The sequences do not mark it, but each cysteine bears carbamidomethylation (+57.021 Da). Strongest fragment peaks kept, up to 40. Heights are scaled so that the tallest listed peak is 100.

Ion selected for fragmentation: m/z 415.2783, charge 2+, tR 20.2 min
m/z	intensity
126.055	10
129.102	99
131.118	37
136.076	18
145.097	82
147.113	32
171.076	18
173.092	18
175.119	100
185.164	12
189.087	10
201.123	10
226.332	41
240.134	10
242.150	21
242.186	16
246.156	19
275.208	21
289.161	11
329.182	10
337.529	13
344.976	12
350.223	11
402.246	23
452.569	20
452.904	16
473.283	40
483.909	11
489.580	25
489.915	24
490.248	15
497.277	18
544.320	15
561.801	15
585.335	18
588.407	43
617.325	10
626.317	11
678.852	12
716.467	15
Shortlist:
1. LQSIIKK (prob. 0.95)
Modifications: none | Precursor mass error: -1.5 ppm | Intensity explained: 26% | Order not fixed by the main ion series: none
Annotation:
ion	m/z
y(1) +K	147.113
y(2) +K	275.208
y(5) +SII	588.407
y(6) +Q	716.467
b(2) +LQ	242.150
b(3) +S	329.182
y(1)-H2O	129.102
y(6)-NH3(2+)	350.223

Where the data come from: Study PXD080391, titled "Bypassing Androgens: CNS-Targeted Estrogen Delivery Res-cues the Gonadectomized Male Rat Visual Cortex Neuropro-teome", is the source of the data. Taxon: Rattus norvegicus. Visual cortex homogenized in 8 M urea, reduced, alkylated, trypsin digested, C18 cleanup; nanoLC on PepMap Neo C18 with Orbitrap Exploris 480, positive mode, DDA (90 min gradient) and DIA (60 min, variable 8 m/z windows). Conditions of this sample: strain: Brown Norway; material: visual cortex. Protease used: trypsin. The experiment used Orbitrap Exploris 480 as its mass spectrometer.